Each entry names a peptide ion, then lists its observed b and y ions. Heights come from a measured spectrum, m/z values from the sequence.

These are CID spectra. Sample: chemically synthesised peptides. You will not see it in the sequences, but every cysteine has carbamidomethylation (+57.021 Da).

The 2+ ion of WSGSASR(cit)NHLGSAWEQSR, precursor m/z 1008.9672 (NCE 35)
(390.21 13) y3
(489.21 2) b5
(519.25 13) y4
(576.24 3) b6
(642.81 3) y11²⁺
(705.33 21) y5
(733.33 2) b7
(764.87 6) y13²⁺
(776.37 16) y6
(800.38 2) y14²⁺
(843.90 3) y15²⁺
(847.37 1) b8
(863.40 29) y7
(872.41 15) y16²⁺
(915.93 8) y17²⁺
(920.42 89) y8
(984.43 12) b9
(1033.51 37) y9
(1097.51 32) b10
(1154.53 4) b11
(1170.57 42) y10
(1241.57 4) b12
(1284.61 100) y11
(1312.60 6) b13
(1498.68 3) b14
(1528.73 4) y13
(1599.76 2) y14
(1627.72 5) b15
(1755.78 1) b16
(1842.82 4) b17

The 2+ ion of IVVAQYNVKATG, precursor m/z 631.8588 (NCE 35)
(213.16 11) b2
(248.12 3) y3
(312.23 11) b3
(376.22 27) y4
(383.27 8) b4
(440.73 2) y8²⁺
(475.29 8) y5
(476.25 3) y9²⁺
(508.30 7) b9²⁺
(511.32 13) b5
(525.78 29) y10²⁺
(543.82 39) b10²⁺
(575.32 4) y11²⁺
(589.33 17) y6
(594.34 100) b11²⁺
(674.39 12) b6
(752.39 29) y7
(788.43 7) b7
(880.45 18) y8
(887.50 35) b8
(951.49 28) y9
(1015.59 13) b9
(1050.56 28) y10
(1086.63 25) b10

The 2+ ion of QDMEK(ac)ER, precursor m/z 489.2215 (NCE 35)
(175.12 25) y1
(244.09 13) b2
(302.16 5) y4²⁺
(304.16 75) y2
(367.68 28) y5²⁺
(375.13 11) b3
(402.17 7) b6²⁺
(425.19 10) y6²⁺
(474.27 100) y3
(504.18 12) b4
(603.31 49) y4
(674.28 3) b5
(734.35 23) y5
(803.32 6) b6
(849.38 10) y6

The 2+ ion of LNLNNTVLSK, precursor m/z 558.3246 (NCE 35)
(228.13 48) b2
(234.14 26) y2
(341.22 15) b3
(347.23 31) y3
(444.76 21) y8²⁺
(446.30 16) y4
(455.26 10) b4
(501.78 14) y9²⁺
(547.34 23) y5
(569.30 4) b5
(661.39 32) y6
(670.35 3) b6
(769.42 4) b7
(775.43 70) y7
(882.50 7) b8
(888.51 100) y8
(969.54 6) b9
(1002.56 8) y9

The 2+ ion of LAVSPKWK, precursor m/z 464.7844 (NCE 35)
(147.11 4) y1
(185.13 43) b2
(284.20 11) b3
(323.19 4) y5²⁺
(333.19 7) y2
(371.23 12) b4
(372.72 62) y6²⁺
(391.73 1) b7²⁺
(408.24 36) y7²⁺
(558.34 45) y4
(596.38 2) b6
(645.37 81) y5
(744.44 100) y6
(782.46 11) b7
(815.48 9) y7

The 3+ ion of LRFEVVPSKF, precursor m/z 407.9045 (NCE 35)
(239.64 26) y4²⁺
(289.17 4) y5²⁺
(323.19 3) b5²⁺
(372.72 100) b6²⁺
(478.27 86) y4
(546.30 2) b4
(577.33 1) y5
(645.37 20) b5
(744.44 11) b6